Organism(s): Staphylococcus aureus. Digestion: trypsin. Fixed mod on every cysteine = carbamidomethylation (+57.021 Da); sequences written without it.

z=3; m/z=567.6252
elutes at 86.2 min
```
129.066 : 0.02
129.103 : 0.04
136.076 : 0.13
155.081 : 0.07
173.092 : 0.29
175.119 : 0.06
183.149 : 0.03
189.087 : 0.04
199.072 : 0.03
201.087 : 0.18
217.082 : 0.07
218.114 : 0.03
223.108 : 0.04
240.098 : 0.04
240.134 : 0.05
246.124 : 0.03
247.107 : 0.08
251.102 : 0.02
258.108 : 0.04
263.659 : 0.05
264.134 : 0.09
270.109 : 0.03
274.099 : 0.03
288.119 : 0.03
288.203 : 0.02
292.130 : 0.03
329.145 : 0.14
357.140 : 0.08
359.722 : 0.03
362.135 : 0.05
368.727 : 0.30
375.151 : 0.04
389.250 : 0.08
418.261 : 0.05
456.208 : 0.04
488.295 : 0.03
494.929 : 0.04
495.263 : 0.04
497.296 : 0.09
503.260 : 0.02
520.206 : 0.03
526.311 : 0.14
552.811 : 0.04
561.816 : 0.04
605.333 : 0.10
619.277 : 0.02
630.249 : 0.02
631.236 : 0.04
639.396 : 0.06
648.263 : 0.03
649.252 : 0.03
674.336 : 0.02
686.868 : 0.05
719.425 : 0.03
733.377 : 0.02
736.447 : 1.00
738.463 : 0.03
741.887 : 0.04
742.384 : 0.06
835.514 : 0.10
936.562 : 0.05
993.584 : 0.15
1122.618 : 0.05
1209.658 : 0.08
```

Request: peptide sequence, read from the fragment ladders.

Precursor neutral mass is 1699.854 Da (m/z 567.6252, charge state 3+).

The y series goes from the C-terminus, and its starting value is water plus a proton (19.018):
y1 175.119: +156.101 = R
y2 288.203: +113.084 = L/I
y3 389.250: +101.047 = T
y4 526.311: +137.061 = H
y5 639.396: +113.085 = L/I
y6 736.447: +97.051 = P
y7 835.514: +99.067 = V
y8 936.562: +101.048 = T
y9 993.584: +57.022 = G
y10 1122.618: +129.034 = E
y11 1209.658: +87.040 = S
Going from the last y ion to the whole peptide (MH+): 491.20 = a gap that this step does not resolve

Beginning at a proton (1.007), read the b ions from the N-terminus:
b2 201.087: +200.080 = a gap that may be A + E (this step gives no order)
b3 329.145: +128.058 = Q

Between the cleavages of b 329.145 and y 1209.658, by the precursor mass: 163.07 = Y

Partial sequence: [200.080 Da]QYSEGTVPLHTLR. Leu and Ile weigh the same, so both are written L.

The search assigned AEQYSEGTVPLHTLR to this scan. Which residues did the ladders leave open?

200.080 Da is AE, whose residues add up to 200.080.
The peptide's calculated mass is 1699.853 Da.

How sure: 0.99
Marked peaks:
175.119  y1
288.203  y2
389.250  y3
526.311  y4
263.659  y4^2+
639.396  y5
736.447  y6
368.727  y6^2+
835.514  y7
418.261  y7^2+
936.562  y8
993.584  y9
497.296  y9^2+
1122.618  y10
561.816  y10^2+
1209.658  y11
605.333  y11^2+
686.868  y12^2+
201.087  b2
329.145  b3
719.425  y6-NH3
359.722  y6-H2O^2+
488.295  y9-H2O^2+
552.811  y10-H2O^2+
741.887  y13-H2O^2+
742.384  y13-NH3^2+
173.092  a2
189.087  int(SE-CO)
199.072  int(SE-H2O)
217.082  int(SE)
223.108  int(YS-CO)
240.098  int(EQ-H2O)
251.102  int(YS)
258.108  int(EQ)
264.134  int(QY-CO)
270.109  int(EGT-H2O)
288.119  int(EGT)
292.130  int(QY)
375.151  int(SEGT)
136.076  immonium Y